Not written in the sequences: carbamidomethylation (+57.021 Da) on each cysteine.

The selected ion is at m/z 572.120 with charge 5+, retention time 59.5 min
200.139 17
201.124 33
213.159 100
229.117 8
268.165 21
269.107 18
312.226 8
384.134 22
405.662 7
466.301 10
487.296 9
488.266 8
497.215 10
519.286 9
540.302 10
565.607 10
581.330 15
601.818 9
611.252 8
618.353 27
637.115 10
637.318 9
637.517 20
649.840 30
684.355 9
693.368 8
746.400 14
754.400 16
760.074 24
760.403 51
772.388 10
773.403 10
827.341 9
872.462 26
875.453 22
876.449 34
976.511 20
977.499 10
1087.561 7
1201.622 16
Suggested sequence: VLVPGIPGHHAAIKPAPPQTEQVESKR (0.90)
Calculated mass: 2855.5770 Da; Matched intensity: 47%; Bond coverage: 10 of 26; Protein: WD repeat-containing protein 43 (WDR43, Q15061); Protein positions: 403-429; Observed mass: 2855.564 Da; Order taken from the database: V1-L2, P4-G5, P7-A16, P18-Q19, E21-Q22, E24-R27
Assignments:
200.139 17 ?
201.124 33 ?
213.159 100 b(2)+
229.117 8 ?
268.165 21 internal PGI
269.107 18 ?
312.226 8 b(3)+
384.134 22 ?
405.662 7 ?
466.301 10 b(5)+
487.296 9 ?
488.266 8 ?
497.215 10 ?
519.286 9 y(4)+
540.302 10 ?
565.607 10 ?
581.330 15 ?
601.818 9 ?
611.252 8 ?
618.353 27 y(5)+
637.115 10 ?
637.318 9 ?
637.517 20 ?
649.840 30 y(11)++
684.355 9 ?
693.368 8 ?
746.400 14 ?
754.400 16 ?
760.074 24 y(21)+++
760.403 51 y(21)+++ isotope
772.388 10 ?
773.403 10 ?
827.341 9 ?
872.462 26 ?
875.453 22 y(7)+
876.449 34 ?
976.511 20 y(8)+
977.499 10 ?
1087.561 7 ?
1201.622 16 y(10)+

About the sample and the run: Taxon: Homo sapiens. Recorded for this sample: material: cultured cells; fraction: HILIC fraction 13. The protease used was trypsin. Fragmentation = HCD.